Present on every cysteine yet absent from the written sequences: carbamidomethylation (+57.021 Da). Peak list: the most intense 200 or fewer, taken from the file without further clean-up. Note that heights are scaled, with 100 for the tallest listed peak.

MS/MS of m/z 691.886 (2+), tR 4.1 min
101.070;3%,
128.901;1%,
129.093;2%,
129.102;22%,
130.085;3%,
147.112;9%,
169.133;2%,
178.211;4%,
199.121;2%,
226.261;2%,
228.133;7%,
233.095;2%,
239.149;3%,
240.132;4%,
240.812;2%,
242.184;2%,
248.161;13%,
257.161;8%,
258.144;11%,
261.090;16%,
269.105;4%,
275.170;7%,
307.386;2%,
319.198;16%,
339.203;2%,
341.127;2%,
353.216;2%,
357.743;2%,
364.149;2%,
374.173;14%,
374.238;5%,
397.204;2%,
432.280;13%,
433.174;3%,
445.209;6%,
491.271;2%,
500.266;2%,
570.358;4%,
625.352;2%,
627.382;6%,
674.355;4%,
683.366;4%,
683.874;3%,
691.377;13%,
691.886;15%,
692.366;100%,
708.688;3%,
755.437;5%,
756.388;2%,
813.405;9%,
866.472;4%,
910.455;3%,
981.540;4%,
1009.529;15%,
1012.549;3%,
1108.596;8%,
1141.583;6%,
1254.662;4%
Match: KLEEQGAGPVVQK, 99%
Modified residues: none; Formula: C60H103N17O20; Monoisotopic mass: 1381.7565 Da; Bond coverage: 11 of 12; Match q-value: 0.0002; Neutral mass: 1381.757 Da
Peak assignments: 101.070: Q immonium, 129.102: y(1)-H2O, 130.085: y(1)-NH3, 147.112: y(1), 242.184: b(2), 257.161: y(2)-H2O, 258.144: y(2)-NH3, 275.170: y(2), 353.216: b(3)-H2O, 374.238: y(3), 500.266: b(4), 570.358: y(5), 627.382: y(6), 683.366: parent-NH3++, 683.874: parent-NH3++ iso1, 691.886: parent++, 755.437: y(8), 756.388: b(7), 813.405: b(8), 866.472: y(9)-NH3, 910.455: b(9), 1009.529: b(10), 1012.549: y(10), 1108.596: b(11), 1141.583: y(11), 1254.662: y(12)

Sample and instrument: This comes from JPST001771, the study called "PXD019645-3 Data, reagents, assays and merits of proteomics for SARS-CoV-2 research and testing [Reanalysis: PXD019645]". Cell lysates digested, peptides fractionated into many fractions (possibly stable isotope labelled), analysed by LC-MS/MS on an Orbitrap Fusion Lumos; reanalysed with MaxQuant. Sample conditions: material: cells. Peptides were generated by digestion with trypsin. Spectrometer: Orbitrap Fusion Lumos.